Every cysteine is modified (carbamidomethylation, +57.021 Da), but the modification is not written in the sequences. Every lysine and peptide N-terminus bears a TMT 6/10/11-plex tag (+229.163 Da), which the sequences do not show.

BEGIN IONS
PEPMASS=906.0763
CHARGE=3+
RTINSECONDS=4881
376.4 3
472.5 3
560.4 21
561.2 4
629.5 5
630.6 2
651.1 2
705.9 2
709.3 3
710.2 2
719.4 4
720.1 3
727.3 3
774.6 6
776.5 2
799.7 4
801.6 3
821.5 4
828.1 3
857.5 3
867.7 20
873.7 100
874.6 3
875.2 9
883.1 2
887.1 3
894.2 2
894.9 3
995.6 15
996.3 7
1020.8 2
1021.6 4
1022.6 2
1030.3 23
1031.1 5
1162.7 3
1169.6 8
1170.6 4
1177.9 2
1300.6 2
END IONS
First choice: LEAVSHTSDMHCGYGDS[Phospho]PSK (probable, 95%)
PTMs: phosphorylation on S17; Elemental formula: C105[13C]8H177N28[15N]2O41PS2; Precursor error: -0.2 ppm; Intensity explained: 69%; Cleavages seen: 8 of 19; From protein: Adenylyl cyclase-associated protein 1 (Cap1, P40124); Protein positions: 18-37; Measured neutral mass: 2715.207 Da; Order taken from the database: L1-T7, S8-D9, H11-C12, Y14-D16, P18-S19
Matched peaks: 376.4 y_1, 560.4 y_3, 727.3 y_4, 875.2 y_13^2, 1169.6 b_9, 1300.6 b_10, 799.7 b_12^2, 828.1 b_13^2, 995.6 b_16^2, 629.5 y_4-H3PO4, 1021.6 y_8-H3PO4, 1030.3 b_17-H3PO4^2, 873.7 p-H3PO4^3, 630.6 y_4-H3PO4 isotope, 1022.6 y_8-H3PO4 isotope, 1170.6 b_9 isotope

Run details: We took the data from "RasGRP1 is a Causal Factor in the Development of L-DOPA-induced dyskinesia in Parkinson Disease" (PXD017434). Species: Mus musculus. Recorded for this sample: material: striatum; treatment: L-DOPA; extract: phosphopeptide enrichment (Fe-NTA). Protein digestion was performed with trypsin. Fragmentation: CID; instrument: Orbitrap Fusion. Fragment tolerance: 0.5 m/z.